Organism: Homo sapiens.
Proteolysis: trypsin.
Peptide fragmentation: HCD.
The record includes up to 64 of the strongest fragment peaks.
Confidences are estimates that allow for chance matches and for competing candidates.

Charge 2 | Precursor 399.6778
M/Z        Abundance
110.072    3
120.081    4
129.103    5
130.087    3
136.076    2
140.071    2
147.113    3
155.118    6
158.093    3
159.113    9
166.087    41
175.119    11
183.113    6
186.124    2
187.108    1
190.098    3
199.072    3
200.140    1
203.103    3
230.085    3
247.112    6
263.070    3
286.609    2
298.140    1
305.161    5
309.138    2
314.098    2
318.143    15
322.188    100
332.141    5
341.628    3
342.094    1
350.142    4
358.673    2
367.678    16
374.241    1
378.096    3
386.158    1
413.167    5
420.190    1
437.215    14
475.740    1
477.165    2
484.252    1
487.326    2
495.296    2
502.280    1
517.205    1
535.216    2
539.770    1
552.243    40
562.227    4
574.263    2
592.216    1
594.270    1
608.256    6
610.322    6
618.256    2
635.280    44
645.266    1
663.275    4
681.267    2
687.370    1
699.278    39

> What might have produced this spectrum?
#1 VM[Oxidation]DDFR - secure

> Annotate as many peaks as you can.
F immonium	120.081
y1-NH3	158.093
y1	175.119
b2-CH4SO	183.113
b2	247.112
int M[Oxidation]D	263.070
b3-CH4SO	298.140
y2-NH3	305.161
y5-CH4SO²⁺	318.143
y2	322.188
y5-NH3²⁺	341.628
y5²⁺	350.142
p-CH4SO²⁺	367.678
int M[Oxidation]DD	378.096
b4-CH4SO	413.167
y3-NH3	420.190
y3	437.215
b4	477.165
y4-NH3	535.216
y4	552.243
y5-CH4SO	635.280
y5-H2O	681.267
y5	699.278

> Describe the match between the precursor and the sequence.
The m/z calculates to 399.6762, so the error is +4.1 ppm.

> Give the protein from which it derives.
Serine/threonine-protein phosphatase 4 regulatory subunit 2 (PPP4R2, Q9NY27), residues 56 to 61 (not unique: other genes encoding it, 1).

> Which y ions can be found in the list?
y1, y2, y3, y4 and y5.